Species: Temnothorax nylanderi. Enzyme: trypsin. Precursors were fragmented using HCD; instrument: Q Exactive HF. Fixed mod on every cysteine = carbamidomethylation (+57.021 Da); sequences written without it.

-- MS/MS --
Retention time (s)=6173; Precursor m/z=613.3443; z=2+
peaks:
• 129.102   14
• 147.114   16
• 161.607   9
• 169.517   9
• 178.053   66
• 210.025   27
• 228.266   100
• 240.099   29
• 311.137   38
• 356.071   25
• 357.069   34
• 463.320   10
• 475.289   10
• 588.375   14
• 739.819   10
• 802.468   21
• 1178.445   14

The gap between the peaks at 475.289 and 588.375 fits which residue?
gap=113.086; residue=leucine or isoleucine (L/I); residue mass=113.084

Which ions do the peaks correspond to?
147.11 y1, 475.29 y4, 588.38 y5, 802.47 y7, 240.10 b2, 311.14 b3, 129.10 y1-H2O

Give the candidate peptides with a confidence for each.
(pyro)-QQALDVISQLK
Chance of being right: 99%
Close rivals: none found

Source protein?
Ribosome maturation protein SBDS (LOC112457578, A0A6J1Q2U8, Temnothorax curvispinosus), residues 154 to 164; number of other genes with the same peptide: 1.

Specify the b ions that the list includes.
b2 and b3.